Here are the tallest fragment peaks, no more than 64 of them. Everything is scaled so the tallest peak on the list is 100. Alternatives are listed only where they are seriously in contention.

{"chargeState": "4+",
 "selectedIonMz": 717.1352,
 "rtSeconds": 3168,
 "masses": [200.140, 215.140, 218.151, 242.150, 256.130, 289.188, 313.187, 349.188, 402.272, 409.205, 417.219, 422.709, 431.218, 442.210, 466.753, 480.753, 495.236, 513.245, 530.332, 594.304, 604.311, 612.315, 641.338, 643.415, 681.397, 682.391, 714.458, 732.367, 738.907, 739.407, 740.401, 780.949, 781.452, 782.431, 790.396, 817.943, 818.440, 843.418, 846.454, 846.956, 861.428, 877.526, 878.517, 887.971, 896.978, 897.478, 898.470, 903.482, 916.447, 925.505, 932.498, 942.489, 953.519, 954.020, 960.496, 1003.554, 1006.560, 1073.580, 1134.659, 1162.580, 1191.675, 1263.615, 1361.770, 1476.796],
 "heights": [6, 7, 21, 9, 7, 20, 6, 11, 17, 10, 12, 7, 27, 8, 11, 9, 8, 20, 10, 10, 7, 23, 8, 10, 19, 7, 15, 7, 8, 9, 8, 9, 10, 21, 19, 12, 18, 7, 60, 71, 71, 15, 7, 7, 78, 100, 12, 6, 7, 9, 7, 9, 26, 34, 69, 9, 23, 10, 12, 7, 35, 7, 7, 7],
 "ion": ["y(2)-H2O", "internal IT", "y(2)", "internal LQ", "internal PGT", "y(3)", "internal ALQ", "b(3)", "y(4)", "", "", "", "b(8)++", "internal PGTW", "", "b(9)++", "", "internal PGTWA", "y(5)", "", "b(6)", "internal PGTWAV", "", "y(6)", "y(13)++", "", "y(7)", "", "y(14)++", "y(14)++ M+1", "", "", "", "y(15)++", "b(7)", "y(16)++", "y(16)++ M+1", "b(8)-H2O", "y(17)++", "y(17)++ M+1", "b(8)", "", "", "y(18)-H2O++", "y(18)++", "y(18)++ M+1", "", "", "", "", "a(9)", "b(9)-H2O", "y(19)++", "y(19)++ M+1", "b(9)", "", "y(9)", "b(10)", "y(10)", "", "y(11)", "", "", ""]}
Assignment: YGKPGTWAVITGASDGLGKEYALQLAAK
Probability: 99%
Calculated monoisotopic mass: 2864.5072 Da | Matched intensity: 83% | Bond coverage: 20 of 27 | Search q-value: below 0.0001 | From protein: Very-long-chain 3-oxoacyl-CoA reductase (FUG_LOCUS18774, A0A2H3GMC4) | Protein positions: 52-79 | Organism: Gibberella zeae | Neutral mass: 2864.512 Da | Residues the ladder does not order: Y1-K3, P4-T6, G16-L17, E20-Y21, A27-K28

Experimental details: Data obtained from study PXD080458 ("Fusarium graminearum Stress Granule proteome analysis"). The origin of the sample is Fusarium graminearum. Conditions of this sample: extract: stress granule-enriched fraction. The enzyme used for digestion was trypsin. The instrument was Q Exactive.